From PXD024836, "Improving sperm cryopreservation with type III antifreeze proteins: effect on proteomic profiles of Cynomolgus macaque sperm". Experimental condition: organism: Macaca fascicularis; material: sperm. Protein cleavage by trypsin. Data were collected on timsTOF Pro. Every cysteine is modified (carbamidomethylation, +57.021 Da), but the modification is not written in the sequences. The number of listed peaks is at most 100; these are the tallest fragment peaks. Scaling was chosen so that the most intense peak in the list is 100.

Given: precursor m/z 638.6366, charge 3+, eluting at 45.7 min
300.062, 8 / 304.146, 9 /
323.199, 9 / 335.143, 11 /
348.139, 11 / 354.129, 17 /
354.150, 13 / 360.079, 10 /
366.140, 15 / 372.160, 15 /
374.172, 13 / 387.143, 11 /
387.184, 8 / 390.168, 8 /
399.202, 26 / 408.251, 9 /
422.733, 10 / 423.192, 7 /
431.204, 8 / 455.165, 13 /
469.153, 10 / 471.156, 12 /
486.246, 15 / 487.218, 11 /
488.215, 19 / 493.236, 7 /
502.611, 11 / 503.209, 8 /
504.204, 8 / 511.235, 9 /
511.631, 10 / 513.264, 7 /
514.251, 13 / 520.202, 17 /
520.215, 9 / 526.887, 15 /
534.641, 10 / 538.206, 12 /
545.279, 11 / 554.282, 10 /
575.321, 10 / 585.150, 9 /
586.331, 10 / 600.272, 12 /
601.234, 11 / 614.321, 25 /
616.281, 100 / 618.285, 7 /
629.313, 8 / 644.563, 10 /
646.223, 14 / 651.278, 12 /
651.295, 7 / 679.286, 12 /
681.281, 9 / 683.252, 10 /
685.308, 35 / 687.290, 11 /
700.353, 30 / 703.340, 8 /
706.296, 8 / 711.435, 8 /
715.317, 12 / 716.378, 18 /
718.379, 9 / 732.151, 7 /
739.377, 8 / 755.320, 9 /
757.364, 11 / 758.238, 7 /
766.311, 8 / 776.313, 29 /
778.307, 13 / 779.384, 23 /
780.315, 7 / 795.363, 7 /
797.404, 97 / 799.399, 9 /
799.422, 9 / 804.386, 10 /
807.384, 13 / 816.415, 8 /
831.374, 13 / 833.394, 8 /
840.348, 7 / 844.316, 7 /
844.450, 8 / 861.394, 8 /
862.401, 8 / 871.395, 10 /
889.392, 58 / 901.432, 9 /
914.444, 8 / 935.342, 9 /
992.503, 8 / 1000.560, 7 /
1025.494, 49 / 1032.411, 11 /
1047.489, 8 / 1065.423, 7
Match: HFSMLCLPMPSEHSLK (very strong)
PTMs: only the fixed ones; Molecular formula: C84H132N22O23S3; Share of listed intensity explained: 35%; Cleavages seen: 7 of 15; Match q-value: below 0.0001; Observed mass: 1912.888 Da
Ions assigned: b3-H2O (354.150) | int FSM (366.140) | b3 (372.160) | y7 2+ (399.202) | b5 (616.281) | b11 2+ (651.295) | y6 (700.353) | b6 (776.313) | y7-H2O (779.384) | y7 (797.404) | a7 (861.394) | a7 isotope (862.401) | b7-H2O (871.395) | b7 (889.392) | y9 (1025.494)